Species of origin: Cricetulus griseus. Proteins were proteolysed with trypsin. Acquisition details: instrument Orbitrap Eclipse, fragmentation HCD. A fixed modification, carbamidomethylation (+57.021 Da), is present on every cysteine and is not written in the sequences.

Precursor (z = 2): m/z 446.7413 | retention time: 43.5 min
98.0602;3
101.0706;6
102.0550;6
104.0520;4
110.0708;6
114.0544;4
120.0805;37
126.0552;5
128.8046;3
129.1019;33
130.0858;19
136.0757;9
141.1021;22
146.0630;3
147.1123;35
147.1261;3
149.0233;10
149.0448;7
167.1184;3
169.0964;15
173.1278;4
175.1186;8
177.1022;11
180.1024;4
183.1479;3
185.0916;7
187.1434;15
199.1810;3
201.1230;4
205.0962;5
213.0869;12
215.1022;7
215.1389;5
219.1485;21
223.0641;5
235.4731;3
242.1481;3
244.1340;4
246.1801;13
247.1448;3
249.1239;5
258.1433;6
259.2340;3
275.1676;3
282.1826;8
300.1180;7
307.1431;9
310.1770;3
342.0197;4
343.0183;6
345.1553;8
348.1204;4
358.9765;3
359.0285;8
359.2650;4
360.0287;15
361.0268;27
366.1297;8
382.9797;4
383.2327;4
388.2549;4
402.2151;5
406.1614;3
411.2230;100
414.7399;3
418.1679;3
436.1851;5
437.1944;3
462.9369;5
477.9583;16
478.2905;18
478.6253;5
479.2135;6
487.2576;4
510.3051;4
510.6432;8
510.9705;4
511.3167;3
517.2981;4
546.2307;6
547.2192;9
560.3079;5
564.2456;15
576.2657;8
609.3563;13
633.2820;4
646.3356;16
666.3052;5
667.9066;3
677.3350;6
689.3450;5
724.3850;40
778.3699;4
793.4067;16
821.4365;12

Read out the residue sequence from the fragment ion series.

Precursor record: m/z 446.7413 | charge 2+ | neutral mass 891.468 Da.

From a start of water plus a proton (19.018), the y ions read from the C-terminal end:
y1 147.1123: +128.0945 = K
y2 246.1801: +99.0678 = V
y3 359.2650: +113.0849 = L/I
y5 609.3563: +250.0913 = a gap that fits S + Y (order open)
y6 724.3850: +115.0287 = D
y7 821.4365: +97.0515 = P
Last y ion to whole peptide (MH+): 71.04 = A

Sequence with mass gaps: APD[250.0913 Da]LVK. Leu and Ile weigh the same, so both are written L.

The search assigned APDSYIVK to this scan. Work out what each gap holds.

The gap of 250.0913 is SY, calculated 250.095.
The peptide's calculated mass is 891.470 Da.

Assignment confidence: high
Fragment assignments: 129.1019 = y1-H2O | 130.0858 = y1-NH3 | 136.0757 = immonium Y | 141.1021 = a2 | 147.1123 = y1 | 169.0964 = b2 | 246.1801 = y2 | 300.1180 = internal PDS | 348.1204 = internal DSY-H2O | 359.2650 = y3 | 366.1297 = internal DSY | 402.2151 = y7-H2O++ | 411.2230 = y7++ | 479.2135 = internal DSYI | 576.2657 = internal PDSYI | 609.3563 = y5 | 724.3850 = y6 | 821.4365 = y7